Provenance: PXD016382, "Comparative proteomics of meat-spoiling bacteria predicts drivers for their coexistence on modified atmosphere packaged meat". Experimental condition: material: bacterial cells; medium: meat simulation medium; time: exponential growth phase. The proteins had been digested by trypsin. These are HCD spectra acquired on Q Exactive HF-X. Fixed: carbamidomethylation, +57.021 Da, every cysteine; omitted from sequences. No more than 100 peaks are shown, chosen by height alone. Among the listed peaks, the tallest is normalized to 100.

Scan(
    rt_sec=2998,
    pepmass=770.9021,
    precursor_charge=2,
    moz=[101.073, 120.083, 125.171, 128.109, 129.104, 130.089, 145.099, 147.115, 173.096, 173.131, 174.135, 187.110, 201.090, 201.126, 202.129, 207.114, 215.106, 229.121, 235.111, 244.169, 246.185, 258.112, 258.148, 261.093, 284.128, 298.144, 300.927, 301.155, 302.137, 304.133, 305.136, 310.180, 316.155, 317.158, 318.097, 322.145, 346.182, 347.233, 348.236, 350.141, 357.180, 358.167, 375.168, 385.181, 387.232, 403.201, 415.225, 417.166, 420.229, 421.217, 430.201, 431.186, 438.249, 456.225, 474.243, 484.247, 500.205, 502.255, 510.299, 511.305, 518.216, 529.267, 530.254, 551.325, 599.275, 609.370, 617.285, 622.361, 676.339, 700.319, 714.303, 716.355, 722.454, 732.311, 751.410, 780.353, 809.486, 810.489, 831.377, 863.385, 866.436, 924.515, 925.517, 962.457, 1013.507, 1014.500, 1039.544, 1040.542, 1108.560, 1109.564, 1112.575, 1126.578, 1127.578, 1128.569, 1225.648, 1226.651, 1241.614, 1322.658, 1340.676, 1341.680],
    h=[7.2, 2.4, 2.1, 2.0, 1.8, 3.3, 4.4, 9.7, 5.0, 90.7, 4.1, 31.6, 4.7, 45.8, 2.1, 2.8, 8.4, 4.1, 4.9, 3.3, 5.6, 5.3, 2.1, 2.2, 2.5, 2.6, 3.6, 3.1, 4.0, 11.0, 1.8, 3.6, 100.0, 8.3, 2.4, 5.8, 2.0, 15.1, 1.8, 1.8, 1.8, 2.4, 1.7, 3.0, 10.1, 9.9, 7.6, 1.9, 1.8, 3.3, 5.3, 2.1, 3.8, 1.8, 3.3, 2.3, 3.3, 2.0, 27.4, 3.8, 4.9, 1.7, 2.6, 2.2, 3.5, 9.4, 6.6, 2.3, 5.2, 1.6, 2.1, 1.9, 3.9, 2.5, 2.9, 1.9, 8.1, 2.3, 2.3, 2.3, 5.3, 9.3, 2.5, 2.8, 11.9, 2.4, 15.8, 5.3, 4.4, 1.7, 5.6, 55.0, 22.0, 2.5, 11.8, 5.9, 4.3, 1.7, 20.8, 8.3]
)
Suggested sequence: SLDVSDDSLVYTVK
P(correct): 0.99
Runners-up: -
PTMs: none
Elemental formula: C67H109N15O26
Theoretical neutral mass: 1539.7668 Da
Precursor error: +14.8 ppm
Explained intensity: 76%
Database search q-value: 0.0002
Marked peaks:
147.115 y1 +K
246.185 y2 +V
347.233 y3 +T
510.299 y4 +Y
609.370 y5 +V
722.454 y6 +L
809.486 y7 +S
924.515 y8 +D
1039.544 y9 +D
1126.578 y10 +S
1225.648 y11 +V
1340.676 y12 +D
201.126 b2 +SL
316.155 b3 +D
415.225 b4 +V
502.255 b5 +S
617.285 b6 +D
732.311 b7 +D
129.104 y1-H2O
130.089 y1-NH3
1108.560 y10-H2O
1322.658 y12-H2O
298.144 b3-H2O
484.247 b5-H2O
599.275 b6-H2O
714.303 b7-H2O
173.131 a2
387.232 a4
187.110 VS internal
215.106 DV internal
229.121 LD internal
284.128 DVS-H2O internal
302.137 DVS internal
318.097 SDD internal
417.166 DVSD internal
431.186 DDSL internal
174.135 a2 13C
202.129 b2 13C
317.158 b3 13C
348.236 y3 13C
511.305 y4 13C
810.489 y7 13C
925.517 y8 13C
1040.542 y9 13C
1109.564 y10-H2O 13C
1127.578 y10 13C
1226.651 y11 13C
1341.680 y12 13C
Further peaks fit a co-eluting peptide: TAQEVFDEAIQYK (2+), giving b2 173.096, b3 301.155, y2 310.180, b4 430.201, b5 529.267, y4 551.325, y5 622.361, b6 676.339, y6 751.410, y7 866.436, y8 1013.507, y9 1112.575, y10 1241.614